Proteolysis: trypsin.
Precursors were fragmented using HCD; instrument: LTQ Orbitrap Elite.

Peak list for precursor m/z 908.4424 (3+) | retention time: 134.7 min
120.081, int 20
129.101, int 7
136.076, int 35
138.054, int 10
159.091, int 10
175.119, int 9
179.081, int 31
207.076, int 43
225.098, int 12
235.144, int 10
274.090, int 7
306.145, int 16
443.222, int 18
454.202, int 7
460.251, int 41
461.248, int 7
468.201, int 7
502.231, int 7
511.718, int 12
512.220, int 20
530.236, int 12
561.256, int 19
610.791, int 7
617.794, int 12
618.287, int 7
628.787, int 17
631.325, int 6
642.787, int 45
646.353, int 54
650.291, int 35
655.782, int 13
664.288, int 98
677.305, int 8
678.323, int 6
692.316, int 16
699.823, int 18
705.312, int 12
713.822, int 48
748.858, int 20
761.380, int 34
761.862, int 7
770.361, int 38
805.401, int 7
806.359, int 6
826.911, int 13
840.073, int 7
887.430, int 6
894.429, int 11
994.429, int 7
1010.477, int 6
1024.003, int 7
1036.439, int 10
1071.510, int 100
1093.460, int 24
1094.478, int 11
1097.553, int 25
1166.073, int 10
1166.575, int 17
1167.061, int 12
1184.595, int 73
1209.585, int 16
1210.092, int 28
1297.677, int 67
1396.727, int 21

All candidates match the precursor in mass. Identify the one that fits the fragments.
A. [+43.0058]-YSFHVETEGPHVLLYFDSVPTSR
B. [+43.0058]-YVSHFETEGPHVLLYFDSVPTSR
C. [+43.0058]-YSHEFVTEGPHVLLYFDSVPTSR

B, i.e. [+43.0058]-YVSHFETEGPHVLLYFDSVPTSR. Matched b and y ion counts: 19 for A, 22 for B and 17 for C.

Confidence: 90%
Identified fragments: 1071.510 = y9+, 664.288 = b11++, 1184.595 = y10+, 1297.677 = y11+, 646.353 = y6+, 713.822 = b12++, 207.076 = b1+, 460.251 = y4+, 770.361 = b13++, 136.076 = imm(Y), 761.380 = y7+, 179.081 = a1+, 1210.092 = y21++ isotope, 1097.553 = y19++, 1093.460 = b9+, 120.081 = imm(F), 512.220 = b4-H2O+, 443.222 = y4-NH3+, 1166.575 = y10-H2O+, 1209.585 = y21++, 306.145 = b2+, 826.911 = b14++, 225.098 = internal-SH, 530.236 = b4+, 1036.439 = b8+, 1166.073 = y20++, 175.119 = y1+, 677.305 = b5+, 454.202 = b7++, 1024.003 = y18++